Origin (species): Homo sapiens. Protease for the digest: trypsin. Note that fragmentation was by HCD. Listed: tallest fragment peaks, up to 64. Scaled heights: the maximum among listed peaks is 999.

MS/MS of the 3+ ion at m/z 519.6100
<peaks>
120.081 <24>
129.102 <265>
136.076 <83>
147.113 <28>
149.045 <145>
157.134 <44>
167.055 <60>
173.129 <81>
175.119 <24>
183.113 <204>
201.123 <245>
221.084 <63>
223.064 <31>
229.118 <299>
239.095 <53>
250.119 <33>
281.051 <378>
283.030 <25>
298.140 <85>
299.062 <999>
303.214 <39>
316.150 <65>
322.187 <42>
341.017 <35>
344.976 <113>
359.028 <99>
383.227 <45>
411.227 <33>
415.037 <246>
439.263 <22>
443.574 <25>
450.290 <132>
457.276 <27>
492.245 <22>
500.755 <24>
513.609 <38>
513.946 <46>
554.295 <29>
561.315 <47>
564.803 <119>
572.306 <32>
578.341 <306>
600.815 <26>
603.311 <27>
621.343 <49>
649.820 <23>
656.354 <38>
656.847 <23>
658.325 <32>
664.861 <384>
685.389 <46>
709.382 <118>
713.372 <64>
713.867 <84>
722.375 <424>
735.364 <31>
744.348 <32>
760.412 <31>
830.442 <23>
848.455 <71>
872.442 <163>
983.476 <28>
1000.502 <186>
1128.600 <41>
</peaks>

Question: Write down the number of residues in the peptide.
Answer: Its length is 12 residues.

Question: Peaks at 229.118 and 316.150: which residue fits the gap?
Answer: The gap equals 87.032 and corresponds to serine (S), which has a residue mass of 87.032.

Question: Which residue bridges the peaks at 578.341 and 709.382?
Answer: Peak-to-peak difference 131.041; matches methionine (M), residue mass 131.040.

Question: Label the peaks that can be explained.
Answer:
- y1, 147.113
- y2, 303.214
- y4, 578.341
- y5, 709.382
- y6, 872.442
- y7, 1000.502
- y7^2, 500.755
- y8, 1128.600
- y8^2, 564.803
- y9^2, 621.343
- y10^2, 664.861
- y10^3, 443.574
- y11^2, 722.375
- b2, 229.118
- b3, 316.150
- b6, 685.389
- b7, 848.455
- y1-H2O, 129.102
- y4-NH3, 561.315
- y7-NH3, 983.476
- y7-NH3^2, 492.245
- y10-NH3^2, 656.354
- y11-H2O^2, 713.372
- y11-NH3^2, 713.867
- b3-H2O, 298.140
- b4-H2O, 411.227
- b7-H2O, 830.442
- a2, 201.123
- prec-H2O^3, 513.609
- internal SIKQ, 457.276
- immonium F, 120.081
- immonium Y, 136.076
- prec-H2O^3 iso1, 513.946

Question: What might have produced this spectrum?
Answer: IDSIKQYMQFRK, probability 90%